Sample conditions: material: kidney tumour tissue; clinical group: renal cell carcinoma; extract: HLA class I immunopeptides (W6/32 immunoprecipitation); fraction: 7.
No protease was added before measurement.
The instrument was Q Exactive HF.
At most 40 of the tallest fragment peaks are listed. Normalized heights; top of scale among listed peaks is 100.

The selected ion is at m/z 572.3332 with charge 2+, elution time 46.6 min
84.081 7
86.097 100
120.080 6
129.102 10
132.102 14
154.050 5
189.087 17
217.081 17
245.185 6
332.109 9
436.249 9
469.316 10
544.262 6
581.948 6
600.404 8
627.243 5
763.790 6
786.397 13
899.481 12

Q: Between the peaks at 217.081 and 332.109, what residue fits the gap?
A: Difference 115.028, in line with aspartate (D) (residue mass 115.027).

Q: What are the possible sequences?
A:
- SEDVIKNLIL: firm, 99%

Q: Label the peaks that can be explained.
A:
* 86.097 = imm. L/I
* 217.081 = b2
* 189.087 = a2
* 132.102 = y1
* 786.397 = b7
* 899.481 = b8
* 332.109 = b3
* 600.404 = y5
* 84.081 = imm. K-NH3
* 245.185 = y2
* 544.262 = b5

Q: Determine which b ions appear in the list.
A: b2, b3, b5, b7 and b8.

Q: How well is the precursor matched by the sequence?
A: Expected m/z 572.3346; deviation -2.5 ppm.

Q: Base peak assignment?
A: m/z 86.097 corresponds to imm. L/I, i.e. the immonium ion of leucine or isoleucine.

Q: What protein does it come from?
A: Clathrin heavy chain 1 (CLTC, Q00610), residues 825 to 834.